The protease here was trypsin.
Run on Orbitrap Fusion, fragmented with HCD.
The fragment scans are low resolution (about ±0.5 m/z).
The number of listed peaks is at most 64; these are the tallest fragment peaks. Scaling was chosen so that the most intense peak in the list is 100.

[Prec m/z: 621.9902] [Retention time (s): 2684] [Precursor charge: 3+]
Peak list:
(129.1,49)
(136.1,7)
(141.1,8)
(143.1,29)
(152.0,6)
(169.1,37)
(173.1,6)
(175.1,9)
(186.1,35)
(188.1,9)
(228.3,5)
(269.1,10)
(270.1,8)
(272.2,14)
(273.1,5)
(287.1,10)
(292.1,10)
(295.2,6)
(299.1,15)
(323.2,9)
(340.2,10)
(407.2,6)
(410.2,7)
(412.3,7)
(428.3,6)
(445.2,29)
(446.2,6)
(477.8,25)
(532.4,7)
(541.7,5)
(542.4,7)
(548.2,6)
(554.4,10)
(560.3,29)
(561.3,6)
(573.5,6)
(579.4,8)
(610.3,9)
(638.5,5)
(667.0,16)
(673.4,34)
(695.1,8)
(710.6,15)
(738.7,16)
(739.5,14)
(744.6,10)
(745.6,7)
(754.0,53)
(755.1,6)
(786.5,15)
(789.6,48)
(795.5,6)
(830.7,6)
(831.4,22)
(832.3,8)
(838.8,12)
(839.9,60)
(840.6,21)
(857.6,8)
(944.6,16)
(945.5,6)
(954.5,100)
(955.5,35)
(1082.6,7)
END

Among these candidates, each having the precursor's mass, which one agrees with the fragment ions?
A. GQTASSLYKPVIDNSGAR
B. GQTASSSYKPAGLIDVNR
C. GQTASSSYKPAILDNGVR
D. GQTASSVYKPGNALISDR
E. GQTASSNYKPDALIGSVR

It is C, GQTASSSYKPAILDNGVR. b and y ions matched in the spectrum: 13 for A, 17 for B, 19 for C, 11 for D and 13 for E.

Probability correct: 99%
Ion assignments:
136.1 → imm(Y)
169.1 → b2-17
175.1 → y1
186.1 → b2
269.1 → b3-18
287.1 → b3
340.2 → b4-18
445.2 → y4 or b5
477.8 → y9^2
541.7 → y10^2
560.3 → y5
561.3 → y5 13C
667.0 → y12^2
673.4 → y6
710.6 → y13^2 or b14^2
754.0 → y14^2
786.5 → y7
789.6 → y15^2
831.4 → y16-17^2 or y16-18^2
839.9 → y16^2
857.6 → y8
954.5 → y9
955.5 → y9 13C
1082.6 → y10